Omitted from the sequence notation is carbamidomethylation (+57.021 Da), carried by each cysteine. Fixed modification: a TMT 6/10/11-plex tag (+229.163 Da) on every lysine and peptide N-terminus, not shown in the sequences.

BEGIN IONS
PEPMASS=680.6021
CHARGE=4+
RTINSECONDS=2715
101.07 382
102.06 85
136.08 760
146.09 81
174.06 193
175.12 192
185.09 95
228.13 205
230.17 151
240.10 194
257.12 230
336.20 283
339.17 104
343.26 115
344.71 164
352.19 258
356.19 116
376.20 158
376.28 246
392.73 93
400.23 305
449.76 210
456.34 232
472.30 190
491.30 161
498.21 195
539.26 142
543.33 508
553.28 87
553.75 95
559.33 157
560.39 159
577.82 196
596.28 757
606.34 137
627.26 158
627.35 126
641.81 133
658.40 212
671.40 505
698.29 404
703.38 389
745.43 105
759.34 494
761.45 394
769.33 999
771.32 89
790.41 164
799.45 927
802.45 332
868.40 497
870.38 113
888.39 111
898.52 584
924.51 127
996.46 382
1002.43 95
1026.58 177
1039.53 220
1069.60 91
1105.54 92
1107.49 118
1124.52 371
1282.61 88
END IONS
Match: ETVVSGPLGIEDTSPSMSPDDK
How sure: 0.99
Mods: only the fixed ones; Calculated mass: 2718.3675 Da; Bonds covered: 11 of 21; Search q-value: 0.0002; Measured neutral mass: 2718.379 Da; Order taken from the database: E1-V3, P7-G9, I10-S14, P15-M17
Fragment annotation: y1 = 376.28, y2 = 491.30, y3 = 606.34, y4 = 703.38, y4++ = 352.19, y5 = 790.41, y8 = 1105.54, y8++ = 553.28, b3 = 559.33, b4 = 658.40, b5 = 745.43, b6 = 802.45, b9 = 1069.60, immonium E = 102.06, intact tag = 230.17

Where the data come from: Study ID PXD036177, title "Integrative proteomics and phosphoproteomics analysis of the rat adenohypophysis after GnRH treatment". The sample analysed here came from Rattus norvegicus. The sample: material: adenohypophysis; multiplexed conditions: negative control and GnRH (gonadorelin) treated. Digestion protease: trypsin. Tandem mass spectra were obtained on Q Exactive HF by means of HCD fragmentation.